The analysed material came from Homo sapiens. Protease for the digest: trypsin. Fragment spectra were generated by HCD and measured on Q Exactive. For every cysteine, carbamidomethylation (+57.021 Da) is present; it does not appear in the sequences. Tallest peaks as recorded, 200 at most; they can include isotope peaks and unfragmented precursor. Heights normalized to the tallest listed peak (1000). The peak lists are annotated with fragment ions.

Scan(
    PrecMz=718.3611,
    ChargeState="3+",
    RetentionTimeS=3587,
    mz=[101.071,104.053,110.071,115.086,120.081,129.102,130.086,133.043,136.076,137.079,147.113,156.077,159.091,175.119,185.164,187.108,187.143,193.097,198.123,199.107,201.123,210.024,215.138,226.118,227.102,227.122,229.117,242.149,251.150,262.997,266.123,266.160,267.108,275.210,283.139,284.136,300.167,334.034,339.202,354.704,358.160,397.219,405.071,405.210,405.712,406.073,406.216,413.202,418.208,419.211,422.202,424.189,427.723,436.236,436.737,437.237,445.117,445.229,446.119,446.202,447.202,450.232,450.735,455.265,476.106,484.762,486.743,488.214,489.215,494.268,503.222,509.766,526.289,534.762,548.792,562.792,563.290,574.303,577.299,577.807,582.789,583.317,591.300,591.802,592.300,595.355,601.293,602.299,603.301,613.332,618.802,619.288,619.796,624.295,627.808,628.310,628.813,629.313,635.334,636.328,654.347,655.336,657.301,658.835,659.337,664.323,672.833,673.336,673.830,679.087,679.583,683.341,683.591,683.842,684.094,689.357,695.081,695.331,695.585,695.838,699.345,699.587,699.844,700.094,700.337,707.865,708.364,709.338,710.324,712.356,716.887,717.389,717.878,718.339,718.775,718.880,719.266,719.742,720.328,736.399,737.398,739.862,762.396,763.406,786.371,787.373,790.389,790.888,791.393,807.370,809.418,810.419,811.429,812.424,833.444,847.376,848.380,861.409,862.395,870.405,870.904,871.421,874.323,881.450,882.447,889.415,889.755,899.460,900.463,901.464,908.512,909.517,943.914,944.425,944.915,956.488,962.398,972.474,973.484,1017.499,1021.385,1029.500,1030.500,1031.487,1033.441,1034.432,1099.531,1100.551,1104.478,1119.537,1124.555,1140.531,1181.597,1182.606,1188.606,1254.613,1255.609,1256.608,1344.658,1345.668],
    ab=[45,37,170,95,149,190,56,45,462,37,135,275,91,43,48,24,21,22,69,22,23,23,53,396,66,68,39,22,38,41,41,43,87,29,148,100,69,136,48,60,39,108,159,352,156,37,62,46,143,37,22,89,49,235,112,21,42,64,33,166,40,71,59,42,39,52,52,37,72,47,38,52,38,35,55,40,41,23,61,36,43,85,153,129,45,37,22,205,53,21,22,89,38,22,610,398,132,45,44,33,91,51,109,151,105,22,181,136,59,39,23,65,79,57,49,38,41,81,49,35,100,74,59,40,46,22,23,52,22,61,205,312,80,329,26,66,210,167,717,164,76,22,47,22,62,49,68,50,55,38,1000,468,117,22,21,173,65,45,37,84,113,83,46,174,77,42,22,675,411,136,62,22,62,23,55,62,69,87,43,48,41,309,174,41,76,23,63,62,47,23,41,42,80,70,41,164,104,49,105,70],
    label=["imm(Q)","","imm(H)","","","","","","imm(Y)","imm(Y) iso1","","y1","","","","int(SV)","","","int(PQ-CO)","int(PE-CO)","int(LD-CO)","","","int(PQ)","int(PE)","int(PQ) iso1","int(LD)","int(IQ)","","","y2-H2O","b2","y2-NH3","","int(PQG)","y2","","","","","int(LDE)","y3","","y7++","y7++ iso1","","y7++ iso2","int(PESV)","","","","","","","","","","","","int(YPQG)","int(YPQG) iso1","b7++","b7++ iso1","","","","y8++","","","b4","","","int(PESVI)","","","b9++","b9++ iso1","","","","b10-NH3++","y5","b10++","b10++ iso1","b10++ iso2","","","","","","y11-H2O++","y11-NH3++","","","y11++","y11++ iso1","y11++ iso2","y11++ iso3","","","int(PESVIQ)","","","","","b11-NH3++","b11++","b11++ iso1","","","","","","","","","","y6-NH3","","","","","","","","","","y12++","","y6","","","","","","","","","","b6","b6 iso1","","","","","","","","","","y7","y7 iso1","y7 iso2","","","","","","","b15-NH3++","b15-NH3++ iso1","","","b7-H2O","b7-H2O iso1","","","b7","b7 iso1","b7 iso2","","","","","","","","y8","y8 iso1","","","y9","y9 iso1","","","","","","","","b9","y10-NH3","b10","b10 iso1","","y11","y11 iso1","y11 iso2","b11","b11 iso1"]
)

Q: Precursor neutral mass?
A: 2152.061 Da, found by subtracting 1.00728 from the m/z and multiplying the difference by 3.

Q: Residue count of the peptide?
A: Number of residues: 18.

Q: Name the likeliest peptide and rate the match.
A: HKLDELYPQGYPESVIQH [0.99]

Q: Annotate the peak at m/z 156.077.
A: The peak at m/z 156.077 is the ion y1, which here means the last residue (H), charge 1+.

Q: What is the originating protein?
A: Mesothelin (MSLN, Q13421), residues 354 to 371.

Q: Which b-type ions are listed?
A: b2, b4, b6, b7, b9, b10 and b11.